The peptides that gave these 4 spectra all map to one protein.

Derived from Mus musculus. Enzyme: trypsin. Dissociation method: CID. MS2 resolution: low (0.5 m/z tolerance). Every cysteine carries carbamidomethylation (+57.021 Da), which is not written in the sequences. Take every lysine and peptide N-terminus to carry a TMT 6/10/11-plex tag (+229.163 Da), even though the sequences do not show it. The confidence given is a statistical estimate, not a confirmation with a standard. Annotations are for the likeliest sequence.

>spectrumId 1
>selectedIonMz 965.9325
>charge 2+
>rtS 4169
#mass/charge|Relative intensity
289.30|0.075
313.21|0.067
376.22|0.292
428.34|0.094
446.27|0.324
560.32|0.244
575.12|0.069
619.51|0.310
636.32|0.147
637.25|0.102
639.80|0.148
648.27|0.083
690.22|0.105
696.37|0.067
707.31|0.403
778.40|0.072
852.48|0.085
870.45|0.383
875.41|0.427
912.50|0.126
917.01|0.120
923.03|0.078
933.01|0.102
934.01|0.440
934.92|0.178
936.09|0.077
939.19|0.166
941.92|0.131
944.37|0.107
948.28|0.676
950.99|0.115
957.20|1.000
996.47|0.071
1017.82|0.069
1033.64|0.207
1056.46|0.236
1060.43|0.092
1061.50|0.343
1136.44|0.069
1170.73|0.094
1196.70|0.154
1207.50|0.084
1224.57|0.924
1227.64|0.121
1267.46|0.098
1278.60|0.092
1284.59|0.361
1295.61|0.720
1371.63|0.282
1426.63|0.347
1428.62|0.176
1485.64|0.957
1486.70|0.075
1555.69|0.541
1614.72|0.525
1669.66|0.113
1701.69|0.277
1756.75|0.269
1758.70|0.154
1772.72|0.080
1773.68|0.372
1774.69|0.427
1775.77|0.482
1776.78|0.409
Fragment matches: y3 +NSR = 376.22, y5 +ME = 636.32, y6 +A = 707.31, y7 +Y = 870.45, y8 +W = 1056.46, y10 +GN = 1227.64, y11 +G = 1284.59, y12 +S = 1371.63, y13 +G = 1428.62, y14 +G = 1485.64, y15 +E = 1614.72, b2 +SE = 446.27, b4 +GG = 560.32, b8 = 875.41, b9 +W = 1061.50, b10 +Y = 1224.57, b11 +A = 1295.61, b12 +M = 1426.63, b13 +E = 1555.69, b14 +N = 1669.66, b15 +S = 1756.75, y6-NH3 = 690.22, y7-H2O = 852.48, y11-NH3 = 1267.46, b2-H2O = 428.34, b10-NH3 = 1207.50, b11-NH3 = 1278.60, a1 = 289.30, parent-H2O^2 = 957.20, y14 M+1 = 1486.70
Possible peptides:
#1 SEGGSGGNWYAMENSR	99%

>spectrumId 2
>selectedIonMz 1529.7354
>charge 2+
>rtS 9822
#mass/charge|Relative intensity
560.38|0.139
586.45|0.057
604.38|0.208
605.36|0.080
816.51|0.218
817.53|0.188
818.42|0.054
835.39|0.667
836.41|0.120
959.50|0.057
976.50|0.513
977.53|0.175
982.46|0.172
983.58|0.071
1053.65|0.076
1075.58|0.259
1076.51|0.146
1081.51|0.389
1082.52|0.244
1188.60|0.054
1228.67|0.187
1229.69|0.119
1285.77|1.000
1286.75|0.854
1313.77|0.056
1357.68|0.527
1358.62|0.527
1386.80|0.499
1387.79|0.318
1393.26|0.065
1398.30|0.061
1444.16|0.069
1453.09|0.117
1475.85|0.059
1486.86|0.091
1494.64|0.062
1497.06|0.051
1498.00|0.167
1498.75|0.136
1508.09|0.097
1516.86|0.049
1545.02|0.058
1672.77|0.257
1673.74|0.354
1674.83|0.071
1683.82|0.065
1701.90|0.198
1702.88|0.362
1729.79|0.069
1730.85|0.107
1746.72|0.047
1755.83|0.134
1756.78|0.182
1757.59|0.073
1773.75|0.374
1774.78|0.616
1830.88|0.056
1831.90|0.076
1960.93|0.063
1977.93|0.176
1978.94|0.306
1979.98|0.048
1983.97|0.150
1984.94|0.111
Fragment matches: y3 +EVK = 604.38, y5 +PD = 816.51, y6 +C = 976.50, y7 +V = 1075.58, y8 +I = 1188.60, y9 +P = 1285.77, y10 +T = 1386.80, y12 +WE = 1701.90, y13 +E = 1830.88, y14 +F = 1977.93, b3 +TND = 560.38, b5 +CD = 835.39, b6 +F = 982.46, b7 +V = 1081.51, b8 +F = 1228.67, b9 +E = 1357.68, b11 +WE = 1672.77, b12 +T = 1773.75, b14 +PI = 1983.97, y3-H2O = 586.45, y6-NH3 = 959.50, y12-H2O = 1683.82, y14-NH3 = 1960.93, b12-H2O = 1755.83, b12-NH3 = 1756.78, a7 = 1053.65, y3 M+1 = 605.36, b5 M+1 = 836.41, y6 M+1 = 977.53, b6 M+1 = 983.58, y7 M+1 = 1076.51, b7 M+1 = 1082.52, b8 M+1 = 1229.69, y9 M+1 = 1286.75, b9 M+1 = 1358.62, y10 M+1 = 1387.79, b12-NH3 M+1 = 1757.59, y13 M+1 = 1831.90, b14 M+1 = 1984.94
Possible peptides:
#1 TNDCDFVFEWETPIVCPDEVK	99%

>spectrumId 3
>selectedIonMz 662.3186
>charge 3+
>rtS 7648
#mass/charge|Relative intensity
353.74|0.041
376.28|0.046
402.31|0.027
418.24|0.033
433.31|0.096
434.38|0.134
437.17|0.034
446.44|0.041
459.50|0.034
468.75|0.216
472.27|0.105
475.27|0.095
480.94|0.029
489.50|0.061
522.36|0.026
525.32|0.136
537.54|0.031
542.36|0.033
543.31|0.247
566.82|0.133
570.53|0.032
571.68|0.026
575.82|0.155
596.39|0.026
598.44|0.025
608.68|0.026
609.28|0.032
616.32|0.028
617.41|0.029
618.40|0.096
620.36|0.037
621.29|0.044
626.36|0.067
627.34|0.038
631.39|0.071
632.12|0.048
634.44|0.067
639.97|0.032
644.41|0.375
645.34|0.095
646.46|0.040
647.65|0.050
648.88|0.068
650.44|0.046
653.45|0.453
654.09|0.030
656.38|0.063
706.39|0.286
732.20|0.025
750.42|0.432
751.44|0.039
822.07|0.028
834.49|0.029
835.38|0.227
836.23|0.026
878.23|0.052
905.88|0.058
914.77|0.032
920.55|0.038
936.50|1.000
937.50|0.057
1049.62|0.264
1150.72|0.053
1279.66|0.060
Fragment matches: y3 +CHR = 472.27, y4 +A = 543.31, y5 +Y = 706.39, y5^2 = 353.74, y6 +E = 835.38, y6^2 = 418.24, y7^2 +T = 468.75, y9^2 +WI = 618.40, b2 +YE = 522.36, b4 +VE = 750.42, b7 +WIT = 1150.72, b7^2 = 575.82, b8 +E = 1279.66, b7-H2O^2 = 566.82, b8-H2O^2 = 631.39, y7 or b5 = 936.50, b6 or y8 = 1049.62, b4 M+1 = 751.44, y6 M+1 = 836.23
Possible peptides:
#1 YEVEWITEYACHR	99%

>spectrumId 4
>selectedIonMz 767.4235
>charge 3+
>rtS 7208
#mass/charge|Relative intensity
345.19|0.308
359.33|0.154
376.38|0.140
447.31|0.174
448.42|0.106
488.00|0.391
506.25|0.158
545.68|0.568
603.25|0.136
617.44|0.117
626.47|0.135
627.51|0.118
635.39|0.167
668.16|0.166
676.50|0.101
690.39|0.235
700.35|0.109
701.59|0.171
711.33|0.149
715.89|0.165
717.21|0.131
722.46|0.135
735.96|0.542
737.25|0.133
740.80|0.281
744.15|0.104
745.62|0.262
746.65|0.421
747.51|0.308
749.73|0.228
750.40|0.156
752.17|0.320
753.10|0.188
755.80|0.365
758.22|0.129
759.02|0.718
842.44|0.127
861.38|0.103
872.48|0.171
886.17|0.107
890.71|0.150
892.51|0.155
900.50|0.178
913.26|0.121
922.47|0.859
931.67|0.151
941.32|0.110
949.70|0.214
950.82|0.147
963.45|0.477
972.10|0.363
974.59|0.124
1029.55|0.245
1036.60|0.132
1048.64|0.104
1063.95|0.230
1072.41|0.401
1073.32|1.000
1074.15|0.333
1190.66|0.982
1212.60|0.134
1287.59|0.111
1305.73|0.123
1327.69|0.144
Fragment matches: y1 +K = 376.38, y3 +LQ = 617.44, y4 +K = 974.59, y4^2 = 488.00, y5^2 +D = 545.68, y6^2 +D = 603.25, y7^2 +F = 676.50, y11^2 = 922.47, b10^2 = 842.44, b12^2 +LQ = 963.45, b1 or y1-NH3 = 359.33
Possible peptides:
#1 EVPCYAFDDKLQK	99%

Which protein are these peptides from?
Cation-independent mannose-6-phosphate receptor (Igf2r, Q07113).